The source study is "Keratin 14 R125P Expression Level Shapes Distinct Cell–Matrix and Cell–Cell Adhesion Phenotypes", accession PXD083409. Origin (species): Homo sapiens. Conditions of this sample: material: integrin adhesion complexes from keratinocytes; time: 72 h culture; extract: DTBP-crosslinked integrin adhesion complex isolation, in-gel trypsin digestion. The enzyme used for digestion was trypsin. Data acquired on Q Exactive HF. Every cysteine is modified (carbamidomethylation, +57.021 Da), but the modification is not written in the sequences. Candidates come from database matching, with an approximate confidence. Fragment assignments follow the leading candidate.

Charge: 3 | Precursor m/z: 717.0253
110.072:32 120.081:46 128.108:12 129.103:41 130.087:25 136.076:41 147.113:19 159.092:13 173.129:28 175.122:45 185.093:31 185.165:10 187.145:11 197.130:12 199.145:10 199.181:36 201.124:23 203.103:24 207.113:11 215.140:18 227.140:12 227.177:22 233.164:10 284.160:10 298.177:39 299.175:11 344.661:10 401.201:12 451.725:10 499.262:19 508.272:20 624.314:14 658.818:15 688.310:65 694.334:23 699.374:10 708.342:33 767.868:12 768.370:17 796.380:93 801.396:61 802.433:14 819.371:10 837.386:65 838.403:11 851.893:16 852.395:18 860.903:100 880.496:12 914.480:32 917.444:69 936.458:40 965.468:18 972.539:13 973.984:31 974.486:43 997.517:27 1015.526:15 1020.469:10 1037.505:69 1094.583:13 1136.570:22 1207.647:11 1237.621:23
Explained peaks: y(1) = 175.122 | y(7)²⁺ = 451.725 | y(11)²⁺ = 658.818 | y(12)²⁺ = 694.334 | y(13)²⁺ = 767.868 | y(14)²⁺ = 796.380 | y(15)²⁺ = 860.903 | y(16)²⁺ = 917.444 | y(17)²⁺ = 973.984 | b(2) = 203.103 | y(15)-H2O²⁺ = 851.893 | y(15)-NH3²⁺ = 852.395 | y(17)-NH3²⁺ = 965.468 | b(2)-H2O = 185.093 | b(3)-H2O = 298.177 | imm. F = 120.081 | y(13)²⁺ isotope = 768.370 | y(17)²⁺ isotope = 974.486
Likeliest peptide: TTLLEGFAGVEEAREQNER [0.99]
Modifications: none; Calculated mass: 2148.0447 Da; Error: +4.3 ppm; Matched intensity: 39%; Cleavages seen: 9 of 18; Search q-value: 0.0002; Protein match: Nuclear pore complex protein Nup214 (NUP214, P35658); Position in protein: 770-788; Taxon: Homo sapiens; Measured neutral mass: 2148.054 Da; Order taken from the database: G9-E12, A13-E18